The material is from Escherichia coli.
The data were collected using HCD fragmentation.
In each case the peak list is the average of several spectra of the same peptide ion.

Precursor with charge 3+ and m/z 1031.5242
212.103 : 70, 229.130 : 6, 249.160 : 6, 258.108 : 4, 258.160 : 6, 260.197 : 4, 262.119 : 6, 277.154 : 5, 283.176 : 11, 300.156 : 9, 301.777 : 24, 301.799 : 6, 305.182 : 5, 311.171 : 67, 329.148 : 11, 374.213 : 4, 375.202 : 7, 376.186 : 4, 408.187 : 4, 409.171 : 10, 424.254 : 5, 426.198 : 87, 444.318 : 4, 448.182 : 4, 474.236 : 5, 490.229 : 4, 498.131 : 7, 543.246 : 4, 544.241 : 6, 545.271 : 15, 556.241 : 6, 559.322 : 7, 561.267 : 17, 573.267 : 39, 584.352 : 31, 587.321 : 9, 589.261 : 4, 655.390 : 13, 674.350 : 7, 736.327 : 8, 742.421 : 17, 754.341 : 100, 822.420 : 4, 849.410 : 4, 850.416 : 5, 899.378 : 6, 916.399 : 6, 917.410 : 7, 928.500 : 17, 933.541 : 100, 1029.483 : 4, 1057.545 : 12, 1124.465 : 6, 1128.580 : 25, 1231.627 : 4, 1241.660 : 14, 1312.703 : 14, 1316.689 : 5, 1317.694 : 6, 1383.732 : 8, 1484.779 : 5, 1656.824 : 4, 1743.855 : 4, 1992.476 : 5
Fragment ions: 374.213 y3; 584.352 y5; 655.390 y6; 742.421 y7; 928.500 y8; 1057.545 y9; 1128.580 y10; 1241.660 y11; 1312.703 y12; 1383.732 y13; 1484.779 y14; 1656.824 y16; 1743.855 y17; 229.130 y2-NH3
Putative peptide: CHELALLRDALNSGDTAALAEWSAPIQAR
Match probability: 90%
Mods: none | Formula: C133H214N40O43S | Calculated mass: 3091.5509 Da | Share of listed intensity explained: 19% | Bond coverage: 13 of 28 | Protein match: 5-methyltetrahydropteroyltriglutamate--homocysteine methyltransferase (metE, P25665) | Protein positions: 353-381 | Species: Escherichia coli | Order not fixed by the main ion series: C1-N12, G14-D15, P25-I26, Q27-R29